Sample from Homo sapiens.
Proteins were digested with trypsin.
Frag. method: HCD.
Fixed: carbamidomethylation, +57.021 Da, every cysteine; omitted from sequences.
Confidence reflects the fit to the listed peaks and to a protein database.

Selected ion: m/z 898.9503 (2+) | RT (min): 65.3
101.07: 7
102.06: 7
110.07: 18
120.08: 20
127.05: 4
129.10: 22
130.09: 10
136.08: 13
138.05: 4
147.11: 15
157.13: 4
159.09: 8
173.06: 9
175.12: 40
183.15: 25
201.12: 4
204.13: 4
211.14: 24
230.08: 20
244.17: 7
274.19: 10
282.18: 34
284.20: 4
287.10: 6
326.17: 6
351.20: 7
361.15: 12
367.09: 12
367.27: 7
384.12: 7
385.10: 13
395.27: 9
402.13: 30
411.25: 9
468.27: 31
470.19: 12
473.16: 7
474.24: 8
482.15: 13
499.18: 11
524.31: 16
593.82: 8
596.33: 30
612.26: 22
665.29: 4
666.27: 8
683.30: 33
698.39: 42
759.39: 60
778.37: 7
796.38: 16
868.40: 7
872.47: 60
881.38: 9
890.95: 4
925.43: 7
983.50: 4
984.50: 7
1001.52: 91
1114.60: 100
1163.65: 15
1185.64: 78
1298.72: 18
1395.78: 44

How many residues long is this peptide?
16 amino acid residues.

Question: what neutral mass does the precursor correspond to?
It is 1795.886 Da, since (m/z − 1.00728) × 2 gives that value.

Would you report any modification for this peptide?
No.

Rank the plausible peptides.
GDNDPLALELYQGHVR
Match confidence: 0.99

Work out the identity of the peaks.
1114.60 y(9) | 1001.52 y(8) | 1185.64 y(10) | 872.47 y(7) | 759.39 y(6) | 1395.78 y(12) | 698.39 y(12)^2 | 175.12 y(1) | 282.18 internal PLA | 683.30 b(7) | 468.27 y(4) | 402.13 b(4) | 596.33 y(5) | 183.15 internal PL-CO | 211.14 internal PL | 612.26 b(6) | 230.08 internal DN | 110.07 imm H | 1298.72 y(11) | 796.38 b(8) | 524.31 internal PLALE | 482.15 b(5)-NH3 | 136.08 imm Y | 385.10 b(4)-NH3 | 499.18 b(5) | 274.19 y(2) | 395.27 internal PLAL | 411.25 y(3) | 173.06 b(2) | 666.27 b(7)-NH3 | 925.43 b(9) | 101.07 imm Q | 384.12 b(4)-H2O | 778.37 b(8)-H2O | 102.06 imm E | 326.17 internal DPL | 287.10 b(3) | 665.29 b(7)-H2O | 983.50 y(8)-H2O